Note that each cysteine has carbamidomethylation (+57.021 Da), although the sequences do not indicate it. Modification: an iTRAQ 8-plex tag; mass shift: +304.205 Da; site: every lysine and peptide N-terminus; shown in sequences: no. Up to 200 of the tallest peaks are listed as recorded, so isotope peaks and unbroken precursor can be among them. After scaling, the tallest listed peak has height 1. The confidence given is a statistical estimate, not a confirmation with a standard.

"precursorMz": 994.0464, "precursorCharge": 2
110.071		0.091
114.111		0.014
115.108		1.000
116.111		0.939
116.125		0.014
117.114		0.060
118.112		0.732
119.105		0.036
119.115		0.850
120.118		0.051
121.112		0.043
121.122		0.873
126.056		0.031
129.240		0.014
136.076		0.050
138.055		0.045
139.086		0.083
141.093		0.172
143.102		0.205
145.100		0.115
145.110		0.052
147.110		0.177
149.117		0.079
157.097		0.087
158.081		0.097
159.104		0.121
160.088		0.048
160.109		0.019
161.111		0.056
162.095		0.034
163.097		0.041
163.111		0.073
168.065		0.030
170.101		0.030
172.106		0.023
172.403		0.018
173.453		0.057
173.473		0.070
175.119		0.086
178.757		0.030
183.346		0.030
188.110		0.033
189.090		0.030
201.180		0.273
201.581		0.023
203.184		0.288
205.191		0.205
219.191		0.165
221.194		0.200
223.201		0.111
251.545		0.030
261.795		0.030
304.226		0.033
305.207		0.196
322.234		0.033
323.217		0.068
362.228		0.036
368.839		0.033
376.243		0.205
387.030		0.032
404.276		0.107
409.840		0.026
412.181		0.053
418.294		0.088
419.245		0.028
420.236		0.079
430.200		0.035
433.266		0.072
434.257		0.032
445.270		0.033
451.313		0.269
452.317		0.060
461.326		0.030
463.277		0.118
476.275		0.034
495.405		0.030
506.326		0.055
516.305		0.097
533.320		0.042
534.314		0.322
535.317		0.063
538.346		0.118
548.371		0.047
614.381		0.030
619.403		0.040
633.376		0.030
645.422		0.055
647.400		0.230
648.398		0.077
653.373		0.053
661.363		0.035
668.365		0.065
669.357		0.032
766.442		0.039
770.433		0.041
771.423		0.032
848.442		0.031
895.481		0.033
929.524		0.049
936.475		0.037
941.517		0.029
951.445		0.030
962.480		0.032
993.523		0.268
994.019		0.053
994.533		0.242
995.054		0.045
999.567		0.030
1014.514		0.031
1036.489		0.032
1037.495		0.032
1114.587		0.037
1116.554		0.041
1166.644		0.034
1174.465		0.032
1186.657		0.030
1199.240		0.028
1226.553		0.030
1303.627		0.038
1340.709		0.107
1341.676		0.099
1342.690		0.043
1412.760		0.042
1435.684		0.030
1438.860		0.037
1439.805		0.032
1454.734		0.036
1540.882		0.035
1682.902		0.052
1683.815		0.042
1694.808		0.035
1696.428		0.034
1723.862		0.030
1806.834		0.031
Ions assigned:
451.313 y(1) +K
538.346 y(2) +S
653.373 y(3) +D
766.442 y(4) +I
929.524 y(5) +Y
1114.587 y(7) +GQ
1340.709 y(9) +PE
376.243 b(1) +A
463.277 b(2) +S
534.314 b(3) +A
647.400 b(4) +I
445.270 b(2)-H2O
516.305 b(3)-H2O
506.326 a(3)
619.403 a(4)
412.181 internal PEGQ
136.076 imm Y
114.111 tag reporter
115.108 tag reporter
116.111 tag reporter
117.114 tag reporter
118.112 tag reporter
119.105 tag reporter
119.115 tag reporter
120.118 tag reporter
121.112 tag reporter
121.122 tag reporter
452.317 y(1) iso1
535.317 b(3) iso1
648.398 b(4) iso1
Interpretation: ASAIPEGQYIDSK (prob. 99%)
Elemental formula: C74[13C]14H143N21[15N]2O28
Calculated monoisotopic mass: 1986.0883 Da
Bonds covered: 10 of 12
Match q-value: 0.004
Precursor neutral mass: 1986.078 Da
Termini: one end was not made by the enzyme

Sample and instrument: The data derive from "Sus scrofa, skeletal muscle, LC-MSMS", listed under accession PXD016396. Material from Sus scrofa domesticus was analysed. Conditions of this sample: run type: fraction series; strain: Duroc x Landrace x Large White crossbred; material: longissimus dorsi skeletal muscle; multiplexed diets: control (1.31% lysine), lysine deficiency (0.83% lysine), lysine rescue, pooled reference; fraction: 10. Protease for the digest: trypsin. Fragment spectra were generated by HCD and measured on Orbitrap Fusion.